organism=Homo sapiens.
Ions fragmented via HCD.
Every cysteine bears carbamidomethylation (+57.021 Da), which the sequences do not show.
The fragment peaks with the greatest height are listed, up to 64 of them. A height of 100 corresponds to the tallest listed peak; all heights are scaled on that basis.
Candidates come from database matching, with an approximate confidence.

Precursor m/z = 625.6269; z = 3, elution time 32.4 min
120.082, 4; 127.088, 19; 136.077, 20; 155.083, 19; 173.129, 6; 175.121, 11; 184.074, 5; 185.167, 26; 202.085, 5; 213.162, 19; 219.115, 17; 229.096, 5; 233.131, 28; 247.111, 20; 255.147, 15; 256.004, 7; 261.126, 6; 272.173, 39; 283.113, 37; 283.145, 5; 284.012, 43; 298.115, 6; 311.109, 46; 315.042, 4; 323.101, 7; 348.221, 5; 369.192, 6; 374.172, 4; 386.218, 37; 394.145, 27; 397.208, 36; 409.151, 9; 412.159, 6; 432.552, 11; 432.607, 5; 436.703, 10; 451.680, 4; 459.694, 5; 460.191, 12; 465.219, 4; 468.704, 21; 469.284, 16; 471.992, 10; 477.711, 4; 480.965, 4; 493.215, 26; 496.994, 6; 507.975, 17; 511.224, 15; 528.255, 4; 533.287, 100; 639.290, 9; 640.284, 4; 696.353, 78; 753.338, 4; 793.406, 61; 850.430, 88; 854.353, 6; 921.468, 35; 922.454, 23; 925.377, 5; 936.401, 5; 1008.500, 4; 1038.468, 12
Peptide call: M(+15.99)YTVQNNSAGPYFNPR
Posterior probability: 0.99
Formula: C82H119N23O26S; Monoisotopic mass: 1873.8417 Da; Intensity explained: 71%; Protein's organism: Homo sapiens; Observed mass: 1873.859 Da; Residues the ladder does not order: M1-Y2
Fragment matches: Imm-F at 120.082; internal GP-CO at 127.088; Imm-Y at 136.077; internal GP at 155.083; y1 at 175.121; internal NS-H2O at 184.074; internal NS at 202.085; internal NN at 229.096; internal PY-CO at 233.131; b2-CH4SO at 247.111; y2-NH3 at 255.147; internal PY at 261.126; y2 at 272.173; a2 at 283.113; b2 at 311.109; y3-NH3 at 369.192; y3 at 386.218; b3-H2O at 394.145; y6++ at 397.208; b3 at 412.159; internal GPYF at 465.219; b4-H2O at 493.215; b4 at 511.224; y4 at 533.287; b5 at 639.290; y5 at 696.353; b6 at 753.338; y6 at 793.406; y7 at 850.430; y8 at 921.468; b8-H2O at 936.401; y9 at 1008.500